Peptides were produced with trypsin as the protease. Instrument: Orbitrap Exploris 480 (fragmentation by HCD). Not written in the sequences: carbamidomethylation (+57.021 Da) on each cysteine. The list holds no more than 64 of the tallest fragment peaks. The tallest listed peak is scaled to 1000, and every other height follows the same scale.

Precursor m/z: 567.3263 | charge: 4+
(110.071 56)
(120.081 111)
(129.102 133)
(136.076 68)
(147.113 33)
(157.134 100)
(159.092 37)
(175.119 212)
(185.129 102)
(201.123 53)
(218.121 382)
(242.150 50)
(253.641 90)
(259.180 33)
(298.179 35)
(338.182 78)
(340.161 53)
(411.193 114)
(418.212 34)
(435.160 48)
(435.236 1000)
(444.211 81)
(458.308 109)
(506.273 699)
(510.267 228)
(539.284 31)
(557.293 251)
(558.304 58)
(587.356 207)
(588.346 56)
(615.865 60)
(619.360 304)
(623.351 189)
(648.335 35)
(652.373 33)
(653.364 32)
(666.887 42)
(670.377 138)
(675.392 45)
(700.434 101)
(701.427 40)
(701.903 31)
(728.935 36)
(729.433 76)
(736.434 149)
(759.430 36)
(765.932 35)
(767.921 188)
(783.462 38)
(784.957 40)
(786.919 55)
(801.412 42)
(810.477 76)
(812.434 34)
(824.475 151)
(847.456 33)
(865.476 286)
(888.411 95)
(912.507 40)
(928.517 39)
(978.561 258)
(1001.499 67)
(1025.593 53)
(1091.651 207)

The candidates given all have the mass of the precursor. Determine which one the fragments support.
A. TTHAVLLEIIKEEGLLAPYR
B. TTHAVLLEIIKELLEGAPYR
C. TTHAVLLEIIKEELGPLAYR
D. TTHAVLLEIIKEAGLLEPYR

A. Match counts for b and y ions: 18 for A, 16 for B, 13 for C and 15 for D.

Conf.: secure
Ion assignments:
* 110.071 = imm H
* 136.076 = imm Y
* 157.134 = internal-LA-CO
* 175.119 = y1
* 185.129 = internal-LA
* 218.121 = y3^2
* 253.641 = y4^2
* 338.182 = y2
* 340.161 = b3
* 411.193 = b4
* 418.212 = y3-NH3
* 435.236 = y3
* 444.211 = internal-KEEG
* 506.273 = y4
* 510.267 = b5
* 619.360 = y5
* 623.351 = b6
* 736.434 = b7
* 765.932 = y13^2
* 767.921 = b14^2
* 824.475 = b15^2
* 847.456 = b8-H2O
* 865.476 = b8
* 978.561 = b9
* 1091.651 = b10